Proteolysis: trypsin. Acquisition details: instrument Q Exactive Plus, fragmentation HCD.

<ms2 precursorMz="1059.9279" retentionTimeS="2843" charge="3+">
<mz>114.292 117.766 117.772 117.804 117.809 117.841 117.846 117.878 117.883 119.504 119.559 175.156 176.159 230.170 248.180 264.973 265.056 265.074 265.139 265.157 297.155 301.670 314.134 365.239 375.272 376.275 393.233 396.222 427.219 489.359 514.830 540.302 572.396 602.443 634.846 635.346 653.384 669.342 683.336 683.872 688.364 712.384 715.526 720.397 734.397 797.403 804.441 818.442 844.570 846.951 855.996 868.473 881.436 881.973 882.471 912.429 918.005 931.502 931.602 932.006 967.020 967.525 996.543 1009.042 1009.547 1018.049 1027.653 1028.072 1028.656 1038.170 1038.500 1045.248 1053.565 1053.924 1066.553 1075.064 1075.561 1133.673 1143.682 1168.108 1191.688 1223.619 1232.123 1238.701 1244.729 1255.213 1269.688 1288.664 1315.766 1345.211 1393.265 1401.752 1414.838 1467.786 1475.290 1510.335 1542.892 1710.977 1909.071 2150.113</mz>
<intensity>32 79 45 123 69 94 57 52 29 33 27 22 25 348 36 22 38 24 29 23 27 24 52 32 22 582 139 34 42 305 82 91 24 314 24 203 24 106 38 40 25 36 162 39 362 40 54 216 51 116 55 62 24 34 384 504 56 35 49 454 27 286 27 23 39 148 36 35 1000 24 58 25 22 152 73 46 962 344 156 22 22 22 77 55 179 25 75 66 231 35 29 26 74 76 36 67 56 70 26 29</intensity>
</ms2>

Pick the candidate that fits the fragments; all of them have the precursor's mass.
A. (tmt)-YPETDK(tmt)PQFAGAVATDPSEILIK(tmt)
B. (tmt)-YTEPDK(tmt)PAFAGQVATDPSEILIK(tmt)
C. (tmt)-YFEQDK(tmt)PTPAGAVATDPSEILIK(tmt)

Answer: C, (tmt)-YFEQDK(tmt)PTPAGAVATDPSEILIK(tmt).

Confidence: very high
Fragment annotation: y_1 at 376.275 | y_2 at 489.359 | y_3 at 602.443 | y_4 at 715.526 | y_5 at 844.570 | y_6 at 931.602 | y_7 at 1028.656 | y_7++ at 514.830 | y_8 at 1143.682 | y_9 at 1244.729 | y_10 at 1315.766 | y_11 at 1414.838 | y_13 at 1542.892 | y_15 at 1710.977 | y_15++ at 855.996 | y_17 at 1909.071 | y_18++ at 1133.673 | y_20++ at 1255.213 | y_22++ at 1393.265 | b_1 at 393.233 | b_2 at 540.302 | b_3 at 669.342 | b_4 at 797.403 | b_5 at 912.429 | b_6 at 1269.688 | b_6++ at 635.346 | b_7++ at 683.872 | b_8 at 1467.786 | b_8++ at 734.397 | b_10++ at 818.442 | b_11++ at 846.951 | b_12++ at 882.471 | b_13++ at 932.006 | b_14++ at 967.525 | b_15++ at 1018.049 | b_16 at 2150.113 | b_16++ at 1075.561 | b_19++ at 1232.123 | b_20++ at 1288.664 | b_21++ at 1345.211 | b_22++ at 1401.752 | b_15-H2O++ at 1009.042 | b_16-H2O++ at 1066.553 | b_19-NH3++ at 1223.619 | a_1 at 365.239 | prec-H2O+++ at 1053.924 | int PAGA at 297.155 | int TDP at 314.134 | int PAGAV at 396.222 | int PSEI at 427.219 | int PSEILI at 653.384 | whole tag at 230.170 | b_15-H2O++ iso1 at 1009.547